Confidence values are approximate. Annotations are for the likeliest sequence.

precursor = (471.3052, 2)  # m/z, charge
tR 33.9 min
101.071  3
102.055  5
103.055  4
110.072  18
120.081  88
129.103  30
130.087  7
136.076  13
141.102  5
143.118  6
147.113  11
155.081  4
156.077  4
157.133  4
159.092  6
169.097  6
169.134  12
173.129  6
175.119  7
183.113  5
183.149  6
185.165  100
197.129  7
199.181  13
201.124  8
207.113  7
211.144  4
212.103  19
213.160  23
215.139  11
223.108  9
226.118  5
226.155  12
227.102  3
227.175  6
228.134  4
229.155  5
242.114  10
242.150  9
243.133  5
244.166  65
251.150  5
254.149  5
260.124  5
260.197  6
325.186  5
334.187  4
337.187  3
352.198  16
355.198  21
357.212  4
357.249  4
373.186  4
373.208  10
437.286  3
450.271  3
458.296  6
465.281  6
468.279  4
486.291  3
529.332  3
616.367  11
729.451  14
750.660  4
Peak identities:
- y1 +K, 147.113
- y2 +P, 244.166
- y3 +L, 357.249
- y4 +T, 458.296
- y5 +A, 529.332
- y6 +S, 616.367
- y7 +L, 729.451
- b2 +VI, 213.160
- y1-H2O, 129.103
- y1-NH3, 130.087
- y2-H2O, 226.155
- a2, 185.165
- SAT-H2O internal, 242.114
- SAT internal, 260.124
- LSAT internal, 373.208
Peptide: VILSATLPK, high, 99%
PTMs: none; Share of listed intensity explained: 43%; Precursor neutral mass: 940.596 Da; Residues whose order the peaks leave open: V1-I2

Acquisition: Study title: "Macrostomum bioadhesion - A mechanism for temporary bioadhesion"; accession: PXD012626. The sample was taken from Macrostomum lignano. The proteins had been digested by trypsin. Setup: Q Exactive, HCD.